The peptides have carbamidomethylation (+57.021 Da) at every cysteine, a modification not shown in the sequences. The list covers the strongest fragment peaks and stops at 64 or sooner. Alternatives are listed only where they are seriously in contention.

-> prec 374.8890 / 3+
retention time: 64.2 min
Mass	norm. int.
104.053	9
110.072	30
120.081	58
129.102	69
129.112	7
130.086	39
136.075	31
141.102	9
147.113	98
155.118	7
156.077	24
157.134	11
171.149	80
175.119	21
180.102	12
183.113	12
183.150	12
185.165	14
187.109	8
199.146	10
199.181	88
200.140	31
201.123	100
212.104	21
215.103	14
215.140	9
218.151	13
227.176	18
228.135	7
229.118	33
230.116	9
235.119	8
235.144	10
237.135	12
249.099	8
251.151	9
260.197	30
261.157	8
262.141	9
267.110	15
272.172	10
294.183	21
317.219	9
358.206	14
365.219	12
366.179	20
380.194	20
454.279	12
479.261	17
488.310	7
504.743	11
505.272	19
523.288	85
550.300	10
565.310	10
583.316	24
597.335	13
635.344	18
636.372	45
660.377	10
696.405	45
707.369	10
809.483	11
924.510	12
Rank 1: VVDLLEHVAK
Posterior probability: 99%
Formula: C51H87N13O15 | Theoretical neutral mass: 1121.6445 Da | Precursor error: +0.6 ppm | Matched intensity: 44% | Cleavages seen: 8 of 9 | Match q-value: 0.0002 | From protein: Glyceraldehyde-3-phosphate dehydrogenase (TDH3, Q5ADM7) | Protein positions: 323-332
Identified fragments: 110.07 H immonium, 129.10 y1-H2O, 130.09 y1-NH3, 147.11 y1, 171.15 a2, 199.15 b2, 200.14 y2-H2O, 201.12 y2-NH3, 218.15 y2, 317.22 y3, 366.18 int(EHV), 380.19 int(LEH), 454.28 y4, 479.26 int(LEHV), 565.31 y5-H2O, 583.32 y5, 696.41 y6, 809.48 y7, 924.51 y8

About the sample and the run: Digestion was done with trypsin. The technique used to fragment the peptides was HCD.